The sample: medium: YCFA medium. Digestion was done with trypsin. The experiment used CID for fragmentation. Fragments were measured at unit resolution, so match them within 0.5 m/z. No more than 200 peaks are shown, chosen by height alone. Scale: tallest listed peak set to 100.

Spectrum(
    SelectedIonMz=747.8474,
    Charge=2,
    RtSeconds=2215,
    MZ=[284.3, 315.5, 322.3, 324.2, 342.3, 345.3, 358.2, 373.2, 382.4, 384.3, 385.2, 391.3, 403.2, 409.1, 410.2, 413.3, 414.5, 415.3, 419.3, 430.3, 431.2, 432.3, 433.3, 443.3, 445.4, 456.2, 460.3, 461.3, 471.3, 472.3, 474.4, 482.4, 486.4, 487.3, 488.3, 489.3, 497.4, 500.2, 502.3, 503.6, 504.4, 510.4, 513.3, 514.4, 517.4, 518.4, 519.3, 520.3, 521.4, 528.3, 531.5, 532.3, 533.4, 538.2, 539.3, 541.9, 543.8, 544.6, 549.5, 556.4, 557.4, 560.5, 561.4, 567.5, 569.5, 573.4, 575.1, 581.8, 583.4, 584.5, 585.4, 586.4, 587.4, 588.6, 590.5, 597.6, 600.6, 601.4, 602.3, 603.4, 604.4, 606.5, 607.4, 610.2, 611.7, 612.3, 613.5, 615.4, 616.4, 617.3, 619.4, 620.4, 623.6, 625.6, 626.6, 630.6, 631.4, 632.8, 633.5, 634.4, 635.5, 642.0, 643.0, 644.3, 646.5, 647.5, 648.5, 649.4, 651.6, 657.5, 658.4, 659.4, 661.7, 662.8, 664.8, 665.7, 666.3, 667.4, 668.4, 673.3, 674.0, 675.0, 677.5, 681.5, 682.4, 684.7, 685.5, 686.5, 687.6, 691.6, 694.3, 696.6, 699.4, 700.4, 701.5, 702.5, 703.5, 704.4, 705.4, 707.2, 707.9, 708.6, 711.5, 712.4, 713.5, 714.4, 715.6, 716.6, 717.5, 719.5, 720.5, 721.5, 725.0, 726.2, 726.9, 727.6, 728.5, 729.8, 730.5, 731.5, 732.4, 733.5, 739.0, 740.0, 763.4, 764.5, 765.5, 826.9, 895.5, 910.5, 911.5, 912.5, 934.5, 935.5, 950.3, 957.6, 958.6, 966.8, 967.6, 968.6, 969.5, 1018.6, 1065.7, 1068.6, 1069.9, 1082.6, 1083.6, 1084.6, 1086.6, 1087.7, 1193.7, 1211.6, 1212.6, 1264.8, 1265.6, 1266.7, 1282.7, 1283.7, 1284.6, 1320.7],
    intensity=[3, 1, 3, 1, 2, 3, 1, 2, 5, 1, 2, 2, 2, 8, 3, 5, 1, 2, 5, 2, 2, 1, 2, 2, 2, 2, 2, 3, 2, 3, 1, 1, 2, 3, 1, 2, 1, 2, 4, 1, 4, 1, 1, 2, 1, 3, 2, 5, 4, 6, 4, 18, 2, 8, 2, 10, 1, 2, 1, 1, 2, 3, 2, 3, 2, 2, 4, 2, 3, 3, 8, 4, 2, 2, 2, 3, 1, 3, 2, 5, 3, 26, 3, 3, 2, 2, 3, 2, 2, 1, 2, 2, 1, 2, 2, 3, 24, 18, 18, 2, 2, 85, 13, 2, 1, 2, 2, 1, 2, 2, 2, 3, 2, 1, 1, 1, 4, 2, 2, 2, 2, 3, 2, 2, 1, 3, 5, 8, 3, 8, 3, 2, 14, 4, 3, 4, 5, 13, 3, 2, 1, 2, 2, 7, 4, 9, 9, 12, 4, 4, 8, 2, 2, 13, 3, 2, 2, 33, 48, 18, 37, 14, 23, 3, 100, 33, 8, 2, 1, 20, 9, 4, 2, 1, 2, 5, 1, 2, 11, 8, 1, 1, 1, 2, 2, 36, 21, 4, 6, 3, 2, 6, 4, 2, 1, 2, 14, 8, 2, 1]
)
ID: IVAEN[+0.9840]GFPQESM[+15.9949]R
Confidence: 99%
Modifications: deamidation on N5 and oxidation on M12; Share of listed intensity explained: 50%; Bond coverage: 11 of 12; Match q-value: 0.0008; From protein: Transcriptional attenuator, LytR family (SAMN02745229_04043, A0A1M6G871); Location: 413-425; Protein's organism: Butyrivibrio fibrisolvens; Stretches of unproven order: M12-R13
Explained peaks: 284.3 (b3), 322.3 (y2), 413.3 (b4), 414.5 (b4 iso1), 520.3 (y4-H2O), 528.3 (b5), 538.2 (y4), 539.3 (y4 iso1), 541.9 (y9++), 567.5 (b6-H2O), 585.4 (b6), 586.4 (b6 iso1), 606.5 (y10++), 632.8 (y11-H2O++), 642.0 (y11++), 666.3 (y5), 667.4 (y5 iso1), 691.6 (y12++), 704.4 (a7), 714.4 (b7-H2O), 732.4 (b7), 733.5 (b7 iso1), 739.0 (precursor-H2O++), 763.4 (y6), 764.5 (y6 iso1), 910.5 (y7), 911.5 (y7 iso1), 957.6 (b9), 958.6 (b9 iso1), 967.6 (y8), 968.6 (y8 iso1), 1082.6 (y9), 1083.6 (y9 iso1), 1086.6 (b10), 1087.7 (b10 iso1), 1211.6 (y10), 1212.6 (y10 iso1), 1282.7 (y11), 1283.7 (y11 iso1)